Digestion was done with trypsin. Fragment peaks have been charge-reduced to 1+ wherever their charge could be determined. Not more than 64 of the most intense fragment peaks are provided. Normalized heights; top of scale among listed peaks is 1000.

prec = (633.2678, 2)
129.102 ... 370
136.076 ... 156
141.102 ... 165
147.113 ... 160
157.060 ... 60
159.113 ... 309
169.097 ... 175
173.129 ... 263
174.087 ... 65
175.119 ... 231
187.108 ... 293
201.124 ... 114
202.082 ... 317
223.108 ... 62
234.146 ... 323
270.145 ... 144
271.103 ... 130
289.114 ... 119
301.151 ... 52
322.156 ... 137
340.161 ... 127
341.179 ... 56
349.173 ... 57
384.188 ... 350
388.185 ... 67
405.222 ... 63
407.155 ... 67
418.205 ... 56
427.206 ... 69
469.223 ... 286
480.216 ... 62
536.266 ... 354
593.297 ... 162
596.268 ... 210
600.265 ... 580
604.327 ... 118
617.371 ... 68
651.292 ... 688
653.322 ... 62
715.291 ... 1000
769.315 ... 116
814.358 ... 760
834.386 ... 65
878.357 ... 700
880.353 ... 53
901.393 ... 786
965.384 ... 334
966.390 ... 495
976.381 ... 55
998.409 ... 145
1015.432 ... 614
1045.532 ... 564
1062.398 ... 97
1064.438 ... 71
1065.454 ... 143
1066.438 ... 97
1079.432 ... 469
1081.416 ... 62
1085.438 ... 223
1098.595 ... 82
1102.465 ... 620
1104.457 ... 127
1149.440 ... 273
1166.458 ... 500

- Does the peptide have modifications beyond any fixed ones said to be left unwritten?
  Yes. Reportable: oxidation on M9.

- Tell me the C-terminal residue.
  Arginine [R].

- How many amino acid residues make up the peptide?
  Residue count: 10.

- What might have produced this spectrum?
  VSNSYDMFM[Oxidation]R, probability 0.99

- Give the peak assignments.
  y5+: 715.291
y7-CH4SO+: 901.393
y6-CH4SO+: 814.358
y6+: 878.357
y5-CH4SO+: 651.292
y9-CH4SO+: 1102.465
y8-CH4SO+: 1015.432
y4+: 600.265
y9+: 1166.458
y8+: 1079.432
y4-CH4SO+: 536.266
y7+: 965.384
a2+: 159.113
b2+: 187.108
y3+: 469.223
y9-NH3+: 1149.440
y1+: 175.119
b2-H2O+: 169.097
immonium Y: 136.076
y2+: 322.156
internal SNS-H2O: 271.103
internal SNS: 289.114
y8-NH3+: 1062.398
b4+: 388.185
b3+: 301.151

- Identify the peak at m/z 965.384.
  Ion: y7+. m/z: 965.384. Corresponds to the last 7 residues (SYDMFMR), charge 1+.

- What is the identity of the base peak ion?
  m/z 715.291: y5+, the last 5 residues (DMFMR), charge 1+.

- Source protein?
  Aspartate--tRNA ligase, cytoplasmic (LOC118279989, A0A9R0E3J0, Spodoptera frugiperda), residues 446 to 455 (shared; other genes: 4).